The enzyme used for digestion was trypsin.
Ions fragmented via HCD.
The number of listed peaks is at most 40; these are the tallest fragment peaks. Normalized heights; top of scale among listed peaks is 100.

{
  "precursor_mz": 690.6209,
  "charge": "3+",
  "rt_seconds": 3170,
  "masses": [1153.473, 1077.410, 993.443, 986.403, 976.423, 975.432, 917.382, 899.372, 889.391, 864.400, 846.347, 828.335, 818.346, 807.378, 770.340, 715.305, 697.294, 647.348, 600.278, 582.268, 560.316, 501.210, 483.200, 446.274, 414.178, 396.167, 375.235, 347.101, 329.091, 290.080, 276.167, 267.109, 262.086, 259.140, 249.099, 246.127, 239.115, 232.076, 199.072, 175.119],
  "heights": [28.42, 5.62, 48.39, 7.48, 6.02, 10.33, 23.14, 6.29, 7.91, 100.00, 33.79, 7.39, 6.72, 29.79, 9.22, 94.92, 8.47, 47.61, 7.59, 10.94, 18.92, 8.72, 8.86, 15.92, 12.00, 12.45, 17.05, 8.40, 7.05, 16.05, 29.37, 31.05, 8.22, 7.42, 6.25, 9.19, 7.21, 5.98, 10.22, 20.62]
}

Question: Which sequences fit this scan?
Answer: HEFSVDMAC(cam)EGC(cam)SNAVTR
Posterior probability: 0.99
Other candidates: none close

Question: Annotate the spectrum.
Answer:
* 175.119 = y1
* 232.076 = int(AC(cam))
* 239.115 = a2
* 249.099 = b2-H2O
* 259.140 = y2-NH3
* 262.086 = int(C(cam)E-CO)
* 267.109 = b2
* 276.167 = y2
* 290.080 = int(C(cam)E)
* 329.091 = int(C(cam)EG-H2O)
* 347.101 = int(C(cam)EG)
* 375.235 = y3
* 396.167 = b3-H2O
* 414.178 = b3
* 446.274 = y4
* 483.200 = b4-H2O
* 501.210 = b4
* 560.316 = y5
* 582.268 = b5-H2O
* 600.278 = b5
* 647.348 = y6
* 697.294 = b6-H2O
* 715.305 = b6
* 807.378 = y7
* 818.346 = a7
* 828.335 = b7-H2O
* 846.347 = b7
* 864.400 = y8
* 889.391 = a8
* 899.372 = b8-H2O
* 917.382 = b8
* 975.432 = y9-H2O
* 976.423 = y9-NH3
* 993.443 = y9
* 1077.410 = b9
* 1153.473 = y10

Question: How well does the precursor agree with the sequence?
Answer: Calculated m/z: 690.6206; error: +0.4 ppm.